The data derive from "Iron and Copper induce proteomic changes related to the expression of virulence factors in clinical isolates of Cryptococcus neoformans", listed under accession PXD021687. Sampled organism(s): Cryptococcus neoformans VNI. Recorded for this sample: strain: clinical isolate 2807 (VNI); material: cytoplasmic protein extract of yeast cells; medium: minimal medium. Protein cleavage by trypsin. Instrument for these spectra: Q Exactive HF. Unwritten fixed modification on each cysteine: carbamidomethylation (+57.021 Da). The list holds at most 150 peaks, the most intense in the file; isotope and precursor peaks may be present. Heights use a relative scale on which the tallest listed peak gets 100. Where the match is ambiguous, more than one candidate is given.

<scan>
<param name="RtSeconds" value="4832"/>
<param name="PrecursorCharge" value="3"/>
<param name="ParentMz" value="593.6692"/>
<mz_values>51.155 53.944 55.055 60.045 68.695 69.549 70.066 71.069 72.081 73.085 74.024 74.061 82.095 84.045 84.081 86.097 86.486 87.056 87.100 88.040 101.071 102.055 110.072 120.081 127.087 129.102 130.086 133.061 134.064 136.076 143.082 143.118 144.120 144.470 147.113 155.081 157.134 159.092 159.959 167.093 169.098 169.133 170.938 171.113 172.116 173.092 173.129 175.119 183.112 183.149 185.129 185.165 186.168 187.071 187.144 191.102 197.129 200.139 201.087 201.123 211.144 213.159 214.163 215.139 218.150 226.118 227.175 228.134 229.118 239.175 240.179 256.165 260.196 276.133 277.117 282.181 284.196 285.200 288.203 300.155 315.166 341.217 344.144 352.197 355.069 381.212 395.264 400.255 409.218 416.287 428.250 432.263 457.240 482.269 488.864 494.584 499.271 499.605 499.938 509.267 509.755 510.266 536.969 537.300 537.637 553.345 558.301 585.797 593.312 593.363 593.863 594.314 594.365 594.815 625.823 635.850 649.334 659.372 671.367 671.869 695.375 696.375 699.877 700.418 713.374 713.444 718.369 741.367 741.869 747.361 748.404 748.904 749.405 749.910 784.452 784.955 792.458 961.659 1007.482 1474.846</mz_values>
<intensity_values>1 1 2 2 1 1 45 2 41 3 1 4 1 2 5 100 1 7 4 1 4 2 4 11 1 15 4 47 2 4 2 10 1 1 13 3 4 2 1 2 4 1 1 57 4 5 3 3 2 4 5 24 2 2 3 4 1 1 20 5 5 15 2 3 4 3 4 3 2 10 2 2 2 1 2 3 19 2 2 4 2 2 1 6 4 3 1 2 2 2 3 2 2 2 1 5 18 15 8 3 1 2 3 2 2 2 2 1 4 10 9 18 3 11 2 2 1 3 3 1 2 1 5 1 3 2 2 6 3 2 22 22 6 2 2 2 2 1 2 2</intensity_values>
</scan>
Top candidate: VALPGAGGGLGHLAVQYAK
ID confidence: 99%
Close rivals: nothing close
Modifications: none | Share of listed intensity explained: 59% | Bond coverage: 10 of 18 | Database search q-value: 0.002 | Precursor neutral mass: 1777.986 Da | Specificity: one end was not made by the enzyme
Fragment matches: 70.066 imm(P), 71.069 imm(P)+i, 72.081 imm(V), 73.085 imm(V)+i, 74.061 y1²⁺, 84.045 imm(Q-NH3), 84.081 imm(K-NH3), 86.097 imm(L/I), 87.100 imm(L/I)+i, 101.071 imm(Q), 110.072 imm(H), 127.087 int. PG-CO, 129.102 y1-H2O, 130.086 y1-NH3, 136.076 imm(Y), 143.118 a2, 144.120 a2+i, 147.113 y1, 155.081 int. PG, 157.134 int. AL-CO, 171.113 b2, 172.116 b2+i, 183.149 int. LP-CO, 185.129 int. AL, 200.139 y2-H2O, 201.123 y2-NH3, 211.144 int. LP, 218.150 y2, 226.118 int. PGA, 228.134 int. VQ, 282.181 int. ALP, 284.196 b3, 285.200 b3+i, 381.212 y3, 499.271 y16³⁺, 499.605 y16³⁺+i, 499.938 y16³⁺+2i, 509.267 y4, 536.969 y17³⁺, 537.300 y17³⁺+i, 537.637 y17³⁺+2i, 635.850 y13²⁺, 671.367 y14²⁺, 671.869 y14²⁺+i, 699.877 y15²⁺, 748.404 y16²⁺, 748.904 y16²⁺+i, 749.405 y16²⁺+2i, 749.910 y16²⁺+3i, 792.458 y7